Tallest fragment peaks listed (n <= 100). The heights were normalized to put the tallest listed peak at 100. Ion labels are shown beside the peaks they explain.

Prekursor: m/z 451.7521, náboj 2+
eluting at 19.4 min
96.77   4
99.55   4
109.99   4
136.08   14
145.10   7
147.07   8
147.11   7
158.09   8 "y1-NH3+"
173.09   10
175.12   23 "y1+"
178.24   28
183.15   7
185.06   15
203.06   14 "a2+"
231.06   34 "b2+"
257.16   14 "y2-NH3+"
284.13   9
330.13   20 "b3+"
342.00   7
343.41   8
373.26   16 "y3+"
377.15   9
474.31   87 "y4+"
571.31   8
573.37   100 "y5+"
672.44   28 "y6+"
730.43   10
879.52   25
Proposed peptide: DDVVTVVR (firm)
Modified residues: none
Chemical formula: C38H67N11O14
Protein: Uncharacterized protein (I4F81_004194, A0ACC3BVA9)

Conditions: The sample material stems from Pyropia haitanensis. Conditions of this sample: material: thalli; treatment: hydrated (control). Proteins were proteolysed with trypsin. Mass spectrometer Orbitrap Fusion Lumos, fragmentation HCD.